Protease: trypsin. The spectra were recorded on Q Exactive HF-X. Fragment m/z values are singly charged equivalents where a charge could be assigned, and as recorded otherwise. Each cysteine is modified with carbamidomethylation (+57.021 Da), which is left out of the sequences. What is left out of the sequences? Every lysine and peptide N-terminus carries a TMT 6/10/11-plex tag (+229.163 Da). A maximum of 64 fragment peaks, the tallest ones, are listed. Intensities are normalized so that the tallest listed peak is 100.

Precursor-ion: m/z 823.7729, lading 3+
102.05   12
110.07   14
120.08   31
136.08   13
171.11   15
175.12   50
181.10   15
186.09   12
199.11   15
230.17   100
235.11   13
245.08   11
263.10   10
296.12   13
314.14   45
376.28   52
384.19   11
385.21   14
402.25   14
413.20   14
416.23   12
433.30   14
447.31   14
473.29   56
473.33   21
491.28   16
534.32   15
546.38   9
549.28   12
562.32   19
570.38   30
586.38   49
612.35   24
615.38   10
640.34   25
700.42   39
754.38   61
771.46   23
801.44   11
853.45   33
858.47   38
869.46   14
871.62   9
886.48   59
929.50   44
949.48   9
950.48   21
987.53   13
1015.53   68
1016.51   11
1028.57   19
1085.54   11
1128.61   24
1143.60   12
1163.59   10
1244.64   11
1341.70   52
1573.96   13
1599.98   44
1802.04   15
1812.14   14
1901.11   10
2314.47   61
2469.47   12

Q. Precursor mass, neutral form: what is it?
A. 2468.297 Da, i.e. (m/z − 1.00728) × 3.

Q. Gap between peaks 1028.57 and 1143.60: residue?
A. They sit 115.03 apart, and that matches aspartate (D) (residue mass 115.03).

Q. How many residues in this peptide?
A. The peptide is 22 residues long.

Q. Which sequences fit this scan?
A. TAAINADELPTDVAGGEVLLDR 99%

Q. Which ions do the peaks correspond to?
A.
immonium E 102.05
y1 175.12
int. AGG 186.09
whole tag 230.17
int. PTD-H2O 296.12
int. PTD 314.14
b2 402.25
int. PTDV 413.20
b3 473.29
b4 586.38
y5 615.38
b5 700.42
b6 771.46
y7 801.44
y8 858.47
b7-NH3 869.46
b7 886.48
y9 929.50
a8 987.53
b8 1015.53
y10 1028.57
b9 1128.61
y11 1143.60
y12 1244.64
y13 1341.70

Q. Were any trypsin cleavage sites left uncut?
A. None present.

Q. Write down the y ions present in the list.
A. y1, y5, y7, y8, y9, y10, y11, y12 and y13.